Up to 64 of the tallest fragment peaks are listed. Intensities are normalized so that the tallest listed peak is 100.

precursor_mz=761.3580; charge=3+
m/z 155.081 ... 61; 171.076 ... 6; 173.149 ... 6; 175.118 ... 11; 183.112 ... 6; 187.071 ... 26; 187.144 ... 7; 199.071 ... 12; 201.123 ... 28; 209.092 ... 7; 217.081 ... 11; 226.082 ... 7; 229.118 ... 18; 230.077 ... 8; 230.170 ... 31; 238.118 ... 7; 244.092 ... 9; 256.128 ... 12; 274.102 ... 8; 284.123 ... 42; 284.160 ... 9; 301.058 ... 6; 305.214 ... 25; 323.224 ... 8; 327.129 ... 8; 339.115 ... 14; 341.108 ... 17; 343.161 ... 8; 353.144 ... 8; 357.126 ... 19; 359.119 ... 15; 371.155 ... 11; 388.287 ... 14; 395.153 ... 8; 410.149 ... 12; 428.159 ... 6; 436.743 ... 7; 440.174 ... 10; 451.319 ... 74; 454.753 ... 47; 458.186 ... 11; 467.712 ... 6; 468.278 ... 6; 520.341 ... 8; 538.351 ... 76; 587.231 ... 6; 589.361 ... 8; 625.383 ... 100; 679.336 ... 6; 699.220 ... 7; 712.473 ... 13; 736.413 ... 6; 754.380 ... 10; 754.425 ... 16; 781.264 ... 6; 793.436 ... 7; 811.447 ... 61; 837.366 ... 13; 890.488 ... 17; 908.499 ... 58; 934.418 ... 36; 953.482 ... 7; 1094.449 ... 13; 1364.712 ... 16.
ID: VENDENNETLSEPGESSK[TMTpro]
Est. probability: 99%
PTMs: a TMTpro tag on K18 | Calculated monoisotopic mass: 2281.0518 Da | Matched intensity: 69% | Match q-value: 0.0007 | Protein match: Swi5-dependent recombination DNA repair protein 1 homolog (Sfr1, Q8BP27) | Residues whose order the peaks leave open: V1-E2, N6-E12
Peak assignments:
m/z 155.081 ... 61 (int(PG)); 171.076 ... 6 (?); 173.149 ... 6 (?); 175.118 ... 11 (?); 183.112 ... 6 (?); 187.071 ... 26 (int(GE)); 187.144 ... 7 (?); 199.071 ... 12 (int(SE-H2O)); 201.123 ... 28 (a2); 209.092 ... 7 (?); 217.081 ... 11 (int(SE)); 226.082 ... 7 (int(EN-H2O)); 229.118 ... 18 (b2); 230.077 ... 8 (int(ND)); 230.170 ... 31 (?); 238.118 ... 7 (?); 244.092 ... 9 (int(EN)); 256.128 ... 12 (?); 274.102 ... 8 (int(GES)); 284.123 ... 42 (int(EPG)); 284.160 ... 9 (?); 301.058 ... 6 (?); 305.214 ... 25 (cleaved tag); 323.224 ... 8 (?); 327.129 ... 8 (?); 339.115 ... 14 (?); 341.108 ... 17 (int(END-H2O)); 343.161 ... 8 (b3); 353.144 ... 8 (?); 357.126 ... 19 (?); 359.119 ... 15 (int(END)); 371.155 ... 11 (int(SEPG)); 388.287 ... 14 (?); 395.153 ... 8 (?); 410.149 ... 12 (?); 428.159 ... 6 (?); 436.743 ... 7 (?); 440.174 ... 10 (b4-H2O); 451.319 ... 74 (y1); 454.753 ... 47 (y6²⁺); 458.186 ... 11 (b4); 467.712 ... 6 (?); 468.278 ... 6 (?); 520.341 ... 8 (y2-H2O); 538.351 ... 76 (y2); 587.231 ... 6 (b5); 589.361 ... 8 (?); 625.383 ... 100 (y3); 679.336 ... 6 (?); 699.220 ... 7 (?); 712.473 ... 13 (?); 736.413 ... 6 (y4-H2O); 754.380 ... 10 (?); 754.425 ... 16 (y4); 781.264 ... 6 (?); 793.436 ... 7 (y5-H2O); 811.447 ... 61 (y5); 837.366 ... 13 (?); 890.488 ... 17 (y6-H2O); 908.499 ... 58 (y6); 934.418 ... 36 (?); 953.482 ... 7 (?); 1094.449 ... 13 (?); 1364.712 ... 16 (?).

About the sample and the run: Sample: Mus musculus. Proteolytic enzyme: trypsin. Note that the instrument was Orbitrap Fusion Lumos.